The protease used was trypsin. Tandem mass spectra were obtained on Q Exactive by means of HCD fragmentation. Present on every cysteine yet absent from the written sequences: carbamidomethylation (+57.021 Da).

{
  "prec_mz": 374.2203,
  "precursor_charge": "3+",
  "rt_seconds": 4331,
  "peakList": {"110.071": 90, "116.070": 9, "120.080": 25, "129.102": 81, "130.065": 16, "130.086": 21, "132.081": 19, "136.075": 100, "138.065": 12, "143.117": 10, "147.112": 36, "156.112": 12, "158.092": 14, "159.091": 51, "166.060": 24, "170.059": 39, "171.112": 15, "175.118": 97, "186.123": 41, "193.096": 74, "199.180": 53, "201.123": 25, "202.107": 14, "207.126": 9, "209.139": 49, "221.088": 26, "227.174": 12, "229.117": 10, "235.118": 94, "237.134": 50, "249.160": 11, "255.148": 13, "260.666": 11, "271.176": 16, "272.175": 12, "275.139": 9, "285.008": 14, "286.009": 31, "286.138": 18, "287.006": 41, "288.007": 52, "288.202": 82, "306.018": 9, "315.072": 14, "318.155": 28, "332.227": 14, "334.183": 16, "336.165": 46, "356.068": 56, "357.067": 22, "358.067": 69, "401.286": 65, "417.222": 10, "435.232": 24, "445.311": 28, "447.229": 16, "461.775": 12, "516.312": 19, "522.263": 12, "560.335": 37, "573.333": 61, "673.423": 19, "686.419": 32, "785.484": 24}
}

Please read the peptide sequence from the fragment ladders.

The precursor ion at m/z 374.2203 carries charge 3+, so its neutral mass is 1119.639 Da.

With water plus a proton (19.018) as the starting point, the y ladder from the C-terminus reads:
y1 175.118: +156.100 = R
y2 288.202: +113.084 = L/I
y3 401.286: +113.084 = L/I
y4 516.312: +115.026 = D
y5 573.333: +57.021 = G
y6 686.419: +113.086 = L/I
y7 785.484: +99.065 = V
Delta mass, final y ion to intact peptide (MH+): 335.16 = an unresolved gap

b ions read from the N-terminal end; the starting point is a proton (1.007):
b 336.165: +335.158 = an unresolved gap
b 435.232: +99.067 = V

The steps fix [335.158]VLGDLLR, where a mass stands for residues that they leave open. Mass does not tell L from I, so L stands for either.

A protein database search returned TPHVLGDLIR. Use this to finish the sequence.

335.158 = TPH (calculated 335.159)
Calculated mass 1119.640 Da; observed 1119.639 Da.

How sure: 99%
Identified fragments: 110.071 [H immonium]; 158.092 [y1-NH3]; 171.112 [a2]; 175.118 [y1]; 271.176 [y2-NH3]; 286.138 [LGD internal]; 288.202 [y2]; 318.155 [b3-H2O]; 334.183 [PHV internal]; 336.165 [b3]; 401.286 [y3]; 435.232 [b4]; 461.775 [y8(2+)]; 516.312 [y4]; 573.333 [y5]; 686.419 [y6]; 785.484 [y7]